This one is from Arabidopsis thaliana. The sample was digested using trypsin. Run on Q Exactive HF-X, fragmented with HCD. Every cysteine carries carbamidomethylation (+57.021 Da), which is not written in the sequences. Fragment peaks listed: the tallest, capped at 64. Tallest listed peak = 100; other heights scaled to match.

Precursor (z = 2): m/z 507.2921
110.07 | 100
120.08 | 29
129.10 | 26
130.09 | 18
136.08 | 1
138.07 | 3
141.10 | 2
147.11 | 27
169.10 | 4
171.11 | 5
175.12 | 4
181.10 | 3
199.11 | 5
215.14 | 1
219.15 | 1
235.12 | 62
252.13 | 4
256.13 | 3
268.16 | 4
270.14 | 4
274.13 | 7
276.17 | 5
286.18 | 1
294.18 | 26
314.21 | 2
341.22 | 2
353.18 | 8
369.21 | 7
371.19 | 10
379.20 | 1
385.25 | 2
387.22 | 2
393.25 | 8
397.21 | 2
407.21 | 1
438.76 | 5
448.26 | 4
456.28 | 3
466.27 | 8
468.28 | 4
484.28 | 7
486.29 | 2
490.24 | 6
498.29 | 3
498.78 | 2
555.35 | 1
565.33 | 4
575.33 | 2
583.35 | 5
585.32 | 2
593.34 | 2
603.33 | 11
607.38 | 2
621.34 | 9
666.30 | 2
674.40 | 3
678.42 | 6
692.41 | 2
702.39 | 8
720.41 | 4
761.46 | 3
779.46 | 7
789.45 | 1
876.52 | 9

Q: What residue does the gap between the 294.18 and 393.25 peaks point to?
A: The spacing comes out at 99.07. That corresponds to valine (V), residue mass 99.07.

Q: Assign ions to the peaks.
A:
- 147.11: y1
- 294.18: y2
- 393.25: y3
- 607.38: y5
- 678.42: y6
- 779.46: y7
- 876.52: y8
- 438.76: y8^2+
- 235.12: b2
- 407.21: b4
- 621.34: b6
- 720.41: b7
- 129.10: y1-H2O
- 130.09: y1-NH3
- 276.17: y2-H2O
- 761.46: y7-H2O
- 490.24: b5-H2O
- 603.33: b6-H2O
- 702.39: b7-H2O
- 593.34: a6
- 692.41: a7
- 498.29: precursor-H2O^2+
- 498.78: precursor-NH3^2+
- 171.11: internal PT-CO
- 181.10: internal PT-H2O
- 199.11: internal PT
- 215.14: internal TI
- 252.13: internal PTA-H2O
- 268.16: internal ATI-H2O
- 270.14: internal PTA
- 286.18: internal ATI
- 314.21: internal TIV
- 371.19: internal PTAT
- 385.25: internal ATIV
- 387.22: internal TATI
- 484.28: internal PTATI
- 583.35: internal PTATIV
- 110.07: imm H
- 120.08: imm F

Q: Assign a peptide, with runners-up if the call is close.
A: HPTATIVFK
ID confidence: firm

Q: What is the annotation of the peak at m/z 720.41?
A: m/z 720.41 = b7; the first 7 residues (HPTATIV), charge 1+.

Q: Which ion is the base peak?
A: The peak at m/z 110.07 is imm H: the immonium ion of histidine.